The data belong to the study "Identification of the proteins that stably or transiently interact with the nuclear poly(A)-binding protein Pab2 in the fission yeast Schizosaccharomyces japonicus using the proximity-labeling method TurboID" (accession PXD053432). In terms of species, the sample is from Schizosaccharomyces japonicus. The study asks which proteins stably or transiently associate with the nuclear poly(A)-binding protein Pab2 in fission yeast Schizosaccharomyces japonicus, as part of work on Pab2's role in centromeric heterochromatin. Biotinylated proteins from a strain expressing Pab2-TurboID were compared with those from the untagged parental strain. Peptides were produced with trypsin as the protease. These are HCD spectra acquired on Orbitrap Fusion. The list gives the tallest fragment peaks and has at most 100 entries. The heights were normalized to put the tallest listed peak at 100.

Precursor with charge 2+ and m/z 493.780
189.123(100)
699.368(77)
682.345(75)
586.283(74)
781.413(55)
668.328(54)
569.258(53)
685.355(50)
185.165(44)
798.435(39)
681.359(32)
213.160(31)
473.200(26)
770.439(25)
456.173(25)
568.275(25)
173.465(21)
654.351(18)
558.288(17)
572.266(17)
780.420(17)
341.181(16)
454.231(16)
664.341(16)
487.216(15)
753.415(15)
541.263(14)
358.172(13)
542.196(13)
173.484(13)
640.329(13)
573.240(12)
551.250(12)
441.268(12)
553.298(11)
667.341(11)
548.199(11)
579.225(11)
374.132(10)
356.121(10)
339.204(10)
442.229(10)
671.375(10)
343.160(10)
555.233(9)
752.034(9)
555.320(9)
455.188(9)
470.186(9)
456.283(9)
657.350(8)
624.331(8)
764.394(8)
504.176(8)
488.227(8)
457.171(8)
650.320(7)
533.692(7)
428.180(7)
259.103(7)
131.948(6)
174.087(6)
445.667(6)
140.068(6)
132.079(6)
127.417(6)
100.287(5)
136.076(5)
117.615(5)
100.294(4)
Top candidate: IVIDNSGVVA
Est. probability: 98%
Close rivals: -
Calculated mass: 985.5444 Da
Bond coverage: 5 of 9
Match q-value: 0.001
Protein's organism: Schizosaccharomyces japonicus
Measured neutral mass: 985.545 Da
Assigned peaks:
m/z 185.165: a2
m/z 189.123: y2
m/z 213.160: b2
m/z 259.103: internal NSG
m/z 343.160: internal IDN
m/z 358.172: internal NSGV
m/z 374.132: internal DNSG
m/z 441.268: b4
m/z 442.229: internal VIDN
m/z 555.320: b5
m/z 624.331: b6-18
m/z 671.375: a7
m/z 681.359: b7-18
m/z 682.345: b7-17
m/z 699.368: b7
m/z 770.439: a8
m/z 780.420: b8-18
m/z 781.413: b8-17
m/z 798.435: b8